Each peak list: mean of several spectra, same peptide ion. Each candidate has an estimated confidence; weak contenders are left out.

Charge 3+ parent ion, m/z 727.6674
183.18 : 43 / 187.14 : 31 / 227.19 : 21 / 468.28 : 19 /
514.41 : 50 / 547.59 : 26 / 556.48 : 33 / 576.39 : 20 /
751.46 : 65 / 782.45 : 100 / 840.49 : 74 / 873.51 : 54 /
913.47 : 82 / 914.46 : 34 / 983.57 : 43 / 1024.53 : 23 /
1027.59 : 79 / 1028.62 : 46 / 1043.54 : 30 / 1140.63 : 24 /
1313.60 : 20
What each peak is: y7 = 782.45, y8 = 913.47, y12 = 1313.60, b11 = 983.57, y9-H2O = 1024.53, b9-H2O = 751.46, y8 iso1 = 914.46
Peptide call: AGRPGADGSVN[Deamidated]GVEMADEPTLH
Confidence: tentative

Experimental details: The sample originates from Zea mays. Tandem mass spectra were obtained by HCD. The fragment scans are low resolution (about ±0.5 m/z).